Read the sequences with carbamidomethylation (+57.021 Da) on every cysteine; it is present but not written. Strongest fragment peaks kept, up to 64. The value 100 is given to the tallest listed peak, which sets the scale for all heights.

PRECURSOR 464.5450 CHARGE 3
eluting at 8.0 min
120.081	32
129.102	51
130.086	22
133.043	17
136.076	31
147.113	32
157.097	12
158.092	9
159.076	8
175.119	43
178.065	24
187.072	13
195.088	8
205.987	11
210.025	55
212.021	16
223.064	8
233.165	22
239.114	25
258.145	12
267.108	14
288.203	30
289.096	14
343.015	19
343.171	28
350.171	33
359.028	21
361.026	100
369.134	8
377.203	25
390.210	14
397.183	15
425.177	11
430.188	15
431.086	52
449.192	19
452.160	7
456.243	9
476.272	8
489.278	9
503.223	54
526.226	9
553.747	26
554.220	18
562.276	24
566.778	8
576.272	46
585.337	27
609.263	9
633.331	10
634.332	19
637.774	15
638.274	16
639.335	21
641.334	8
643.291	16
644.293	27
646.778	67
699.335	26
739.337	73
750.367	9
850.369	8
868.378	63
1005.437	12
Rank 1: VGETHEYGENTR (0.99)
Chemical formula: C57H86N18O23
Monoisotopic mass: 1390.6113 Da
Cleavages seen: 9 of 11
Source protein: Zinc finger protein 840 (ZNF840P, A6NDX5)
Residues: 175-186
Organism: Homo sapiens
Measured neutral mass: 1390.613 Da
Order taken from the database: G8-E9, N10-T11
Peak identities:
a2 129.102
imm. Y 136.076
b2 157.097
y1-NH3 158.092
y1 175.119
a3 258.145
y3 390.210
int GETH 425.177
y8++ 503.223
y9++ 553.747
y5 576.272
y11-H2O++ 637.774
y11-H2O++ 13C 638.274
y11++ 646.778
y6 739.337
y7-H2O 850.369
y7 868.378
y8 1005.437

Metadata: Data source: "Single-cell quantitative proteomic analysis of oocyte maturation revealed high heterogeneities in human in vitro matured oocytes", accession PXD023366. The analysed material came from Homo sapiens. Experimental condition: material: oocyte (single cell); time: germinal vesicle stage; treatment: none (immature). Digestion was done with trypsin. The mass spectrometer used was Q Exactive HF, with HCD as the fragmentation method.